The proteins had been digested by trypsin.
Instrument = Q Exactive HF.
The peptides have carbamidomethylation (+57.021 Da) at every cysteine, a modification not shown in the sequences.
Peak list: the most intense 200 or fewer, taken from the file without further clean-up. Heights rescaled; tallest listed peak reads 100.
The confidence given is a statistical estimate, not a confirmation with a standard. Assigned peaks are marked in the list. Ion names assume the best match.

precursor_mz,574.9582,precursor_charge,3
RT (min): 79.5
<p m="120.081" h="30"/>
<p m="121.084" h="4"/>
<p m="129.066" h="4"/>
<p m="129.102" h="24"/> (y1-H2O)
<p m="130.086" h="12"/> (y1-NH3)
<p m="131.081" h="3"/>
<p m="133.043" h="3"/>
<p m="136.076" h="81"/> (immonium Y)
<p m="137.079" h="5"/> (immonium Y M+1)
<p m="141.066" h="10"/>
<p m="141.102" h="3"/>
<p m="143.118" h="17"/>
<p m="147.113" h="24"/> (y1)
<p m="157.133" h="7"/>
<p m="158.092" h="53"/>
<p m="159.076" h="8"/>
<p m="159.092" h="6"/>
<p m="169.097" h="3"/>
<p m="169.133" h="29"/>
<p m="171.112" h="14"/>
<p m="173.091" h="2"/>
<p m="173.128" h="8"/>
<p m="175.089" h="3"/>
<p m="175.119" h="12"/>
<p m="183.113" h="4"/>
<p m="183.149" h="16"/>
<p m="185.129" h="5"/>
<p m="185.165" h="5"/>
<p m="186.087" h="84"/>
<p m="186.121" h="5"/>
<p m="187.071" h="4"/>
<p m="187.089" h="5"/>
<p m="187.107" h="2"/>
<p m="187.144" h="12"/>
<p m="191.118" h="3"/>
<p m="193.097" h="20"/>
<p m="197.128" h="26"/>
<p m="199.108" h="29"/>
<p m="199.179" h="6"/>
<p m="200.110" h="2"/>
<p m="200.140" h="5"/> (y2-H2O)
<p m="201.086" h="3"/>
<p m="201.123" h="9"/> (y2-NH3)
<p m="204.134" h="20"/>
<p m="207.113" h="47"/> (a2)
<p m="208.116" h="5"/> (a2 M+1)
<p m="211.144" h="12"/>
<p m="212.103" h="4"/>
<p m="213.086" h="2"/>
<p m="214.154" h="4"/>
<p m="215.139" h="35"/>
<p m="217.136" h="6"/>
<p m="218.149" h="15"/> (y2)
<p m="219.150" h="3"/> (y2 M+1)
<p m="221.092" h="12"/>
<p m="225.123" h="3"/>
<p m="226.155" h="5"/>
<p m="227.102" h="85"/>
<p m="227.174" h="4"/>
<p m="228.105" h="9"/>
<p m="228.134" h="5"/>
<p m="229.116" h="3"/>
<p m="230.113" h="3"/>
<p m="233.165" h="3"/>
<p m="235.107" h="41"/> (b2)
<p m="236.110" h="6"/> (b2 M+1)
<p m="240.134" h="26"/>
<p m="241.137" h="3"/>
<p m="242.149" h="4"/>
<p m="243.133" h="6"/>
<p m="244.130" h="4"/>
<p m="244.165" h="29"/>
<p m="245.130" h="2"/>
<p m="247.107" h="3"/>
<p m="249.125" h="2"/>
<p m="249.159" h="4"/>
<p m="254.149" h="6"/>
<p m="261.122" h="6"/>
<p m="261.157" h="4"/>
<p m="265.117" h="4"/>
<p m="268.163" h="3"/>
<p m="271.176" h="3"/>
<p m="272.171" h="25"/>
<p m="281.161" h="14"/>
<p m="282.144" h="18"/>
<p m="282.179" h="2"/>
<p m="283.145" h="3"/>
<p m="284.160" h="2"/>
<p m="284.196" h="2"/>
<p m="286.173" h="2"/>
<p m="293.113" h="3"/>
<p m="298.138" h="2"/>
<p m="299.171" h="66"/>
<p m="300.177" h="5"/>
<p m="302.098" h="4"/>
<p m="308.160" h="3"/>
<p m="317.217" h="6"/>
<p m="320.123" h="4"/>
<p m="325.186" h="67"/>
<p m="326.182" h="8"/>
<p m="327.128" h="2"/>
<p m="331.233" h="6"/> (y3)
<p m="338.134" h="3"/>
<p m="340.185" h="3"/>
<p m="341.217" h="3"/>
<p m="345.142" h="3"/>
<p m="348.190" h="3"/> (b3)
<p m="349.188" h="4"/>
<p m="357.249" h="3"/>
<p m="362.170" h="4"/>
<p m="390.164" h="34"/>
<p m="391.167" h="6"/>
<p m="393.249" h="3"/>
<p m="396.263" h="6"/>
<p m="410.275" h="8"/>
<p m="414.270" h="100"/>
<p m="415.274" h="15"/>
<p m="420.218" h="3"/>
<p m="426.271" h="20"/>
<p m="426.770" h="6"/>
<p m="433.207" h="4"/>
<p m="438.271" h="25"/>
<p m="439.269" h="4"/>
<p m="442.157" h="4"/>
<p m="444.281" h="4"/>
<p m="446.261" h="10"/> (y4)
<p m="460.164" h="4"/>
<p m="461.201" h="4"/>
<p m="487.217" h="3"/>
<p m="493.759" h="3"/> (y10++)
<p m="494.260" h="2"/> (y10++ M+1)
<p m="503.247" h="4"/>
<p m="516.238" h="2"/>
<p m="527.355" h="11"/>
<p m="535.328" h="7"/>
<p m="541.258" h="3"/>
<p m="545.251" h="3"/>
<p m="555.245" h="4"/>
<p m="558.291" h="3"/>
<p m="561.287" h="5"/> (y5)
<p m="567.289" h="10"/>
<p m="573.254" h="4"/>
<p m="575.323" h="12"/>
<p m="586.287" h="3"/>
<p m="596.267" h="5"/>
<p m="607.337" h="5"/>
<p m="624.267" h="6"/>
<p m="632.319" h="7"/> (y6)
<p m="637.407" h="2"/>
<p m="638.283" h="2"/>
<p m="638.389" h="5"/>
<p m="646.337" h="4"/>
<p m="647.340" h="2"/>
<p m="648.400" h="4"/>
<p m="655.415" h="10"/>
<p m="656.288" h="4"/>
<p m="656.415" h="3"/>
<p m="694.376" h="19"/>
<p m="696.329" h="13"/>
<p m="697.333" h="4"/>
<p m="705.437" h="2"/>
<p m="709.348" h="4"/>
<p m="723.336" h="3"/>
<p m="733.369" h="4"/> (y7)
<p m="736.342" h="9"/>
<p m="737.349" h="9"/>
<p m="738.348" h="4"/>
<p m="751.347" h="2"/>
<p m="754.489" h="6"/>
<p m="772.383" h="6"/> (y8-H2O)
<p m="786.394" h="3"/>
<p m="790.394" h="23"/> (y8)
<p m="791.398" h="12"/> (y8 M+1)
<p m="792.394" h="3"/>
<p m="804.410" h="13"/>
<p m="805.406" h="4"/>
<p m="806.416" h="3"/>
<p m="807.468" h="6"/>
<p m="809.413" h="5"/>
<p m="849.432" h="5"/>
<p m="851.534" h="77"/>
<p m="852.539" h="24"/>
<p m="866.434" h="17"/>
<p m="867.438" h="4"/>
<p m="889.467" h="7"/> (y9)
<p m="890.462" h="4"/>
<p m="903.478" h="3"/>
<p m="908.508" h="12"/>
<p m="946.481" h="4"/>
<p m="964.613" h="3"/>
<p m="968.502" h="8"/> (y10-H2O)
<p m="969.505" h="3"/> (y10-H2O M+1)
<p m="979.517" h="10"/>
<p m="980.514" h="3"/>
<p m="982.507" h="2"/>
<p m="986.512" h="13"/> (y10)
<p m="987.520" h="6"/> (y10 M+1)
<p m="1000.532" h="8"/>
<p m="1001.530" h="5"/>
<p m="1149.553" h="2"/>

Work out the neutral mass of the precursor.
Applying (m/z − 1.00728) × 3 yields 1721.853 Da.

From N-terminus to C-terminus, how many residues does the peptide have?
Peptide length = 16 residues.

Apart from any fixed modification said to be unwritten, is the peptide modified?
No, there is none to report.

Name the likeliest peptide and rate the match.
AYIPEYPVGTADDIAK
Confidence in the match: high, 99%

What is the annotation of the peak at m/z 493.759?
The peak at m/z 493.759 is assigned to y10++, which represents the last 10 residues (PVGTADDIAK), charge 2+.

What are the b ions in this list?
b2 and b3.